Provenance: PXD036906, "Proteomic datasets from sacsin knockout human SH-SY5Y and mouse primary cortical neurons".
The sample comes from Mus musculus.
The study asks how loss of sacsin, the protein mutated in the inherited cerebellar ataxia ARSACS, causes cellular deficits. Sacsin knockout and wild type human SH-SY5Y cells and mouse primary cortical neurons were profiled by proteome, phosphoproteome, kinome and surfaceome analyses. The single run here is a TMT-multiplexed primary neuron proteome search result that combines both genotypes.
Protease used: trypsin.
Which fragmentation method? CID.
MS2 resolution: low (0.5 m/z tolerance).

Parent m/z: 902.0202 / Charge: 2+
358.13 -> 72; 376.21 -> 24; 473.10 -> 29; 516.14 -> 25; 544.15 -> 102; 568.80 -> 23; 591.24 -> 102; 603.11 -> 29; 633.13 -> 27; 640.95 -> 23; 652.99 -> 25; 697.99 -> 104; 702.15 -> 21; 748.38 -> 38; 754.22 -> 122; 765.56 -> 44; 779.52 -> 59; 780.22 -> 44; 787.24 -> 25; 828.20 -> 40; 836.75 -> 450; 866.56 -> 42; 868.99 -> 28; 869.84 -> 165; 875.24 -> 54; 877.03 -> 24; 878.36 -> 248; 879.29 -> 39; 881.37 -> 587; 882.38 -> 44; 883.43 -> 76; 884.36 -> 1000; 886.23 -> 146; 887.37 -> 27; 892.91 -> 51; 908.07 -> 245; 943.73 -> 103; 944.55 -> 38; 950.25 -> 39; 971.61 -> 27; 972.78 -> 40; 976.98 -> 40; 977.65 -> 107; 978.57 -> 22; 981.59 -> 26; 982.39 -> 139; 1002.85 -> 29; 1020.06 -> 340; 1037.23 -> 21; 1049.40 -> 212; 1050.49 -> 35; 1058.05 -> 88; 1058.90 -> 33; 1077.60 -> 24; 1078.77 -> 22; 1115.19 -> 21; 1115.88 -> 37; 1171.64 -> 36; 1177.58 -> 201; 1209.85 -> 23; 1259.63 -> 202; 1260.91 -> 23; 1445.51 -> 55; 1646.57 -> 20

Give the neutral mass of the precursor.
The m/z less the proton mass (1.00728), all multiplied by 2, is 1802.026 Da.

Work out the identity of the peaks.
m/z 376.21: y1
m/z 473.10: y2-NH3
m/z 516.14: a2
m/z 544.15: b2
m/z 603.11: y3
m/z 748.38: y4-H2O
m/z 754.22: b4
m/z 892.91: parent-H2O(2+)
m/z 1037.23: b6
m/z 1049.40: y6
m/z 1050.49: y6 iso1
m/z 1259.63: y8
m/z 1445.51: y9

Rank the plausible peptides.
[TMT6plex]-QWPIPWYLNK[TMT6plex]
Assignment confidence: almost certain, 98%
Runners-up: none close

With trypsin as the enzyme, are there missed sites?
There are none.

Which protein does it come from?
Large ribosomal subunit protein uL29m (Mrpl47, Q8K2Y7), residues 185 to 194.